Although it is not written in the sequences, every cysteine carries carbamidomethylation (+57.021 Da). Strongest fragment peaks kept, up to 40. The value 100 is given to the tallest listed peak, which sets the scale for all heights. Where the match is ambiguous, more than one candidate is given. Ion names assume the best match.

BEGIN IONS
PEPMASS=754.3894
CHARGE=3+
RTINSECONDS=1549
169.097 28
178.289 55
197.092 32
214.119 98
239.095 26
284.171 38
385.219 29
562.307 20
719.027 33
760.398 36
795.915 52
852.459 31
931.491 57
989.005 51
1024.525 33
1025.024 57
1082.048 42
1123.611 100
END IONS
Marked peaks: 197.092 [b2-17] | 214.119 [b2] | 284.171 [y2] | 385.219 [y3] | 562.307 [y11^2] | 760.398 [y15^2] | 795.915 [y16^2] | 852.459 [y17^2] | 931.491 [y19^2] | 989.005 [y20^2] | 1024.525 [y21^2] | 1025.024 [y21^2 M+1] | 1123.611 [y11]
Top hit: VNADGTLATTGHPEALGSALTHK - high, 90%
Modified residues: none | Chemical formula: C96H157N29O34 | Monoisotopic mass: 2260.1448 Da | Precursor mass error: +0.7 ppm | Backbone bonds with an ion: 9 of 22 | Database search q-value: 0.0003 | Protein's organism: Escherichia coli | Neutral mass: 2260.146 Da | Stretches of unproven order: V1-N2, G5-T6, T9-H12, P13-L20, H22-K23

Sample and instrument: Biological source: Escherichia coli. Anti-FLAG pulldown with TEV elution; sulfo-SDA crosslinking (50-1000 µM) with UV stimulation at 365 nm; LysC/trypsin digestion; Superdex peptide SEC fractionation; nanoLC on 50 cm EASY-Spray C18; Orbitrap Fusion Lumos DDA with HCD; xiSEARCH. Sample details: run type: fraction series; strain: K12; material: affinity pull-down eluate from cell lysate; genotype: SPA-tagged yacL; treatment: anti-FLAG pull-down, bait YacL; extract: sulfo-SDA crosslinked tryptic peptides, peptide size exclusion fraction; fraction: SEC fraction 08. The proteins underwent trypsin digestion. Recorded on Orbitrap Fusion Lumos.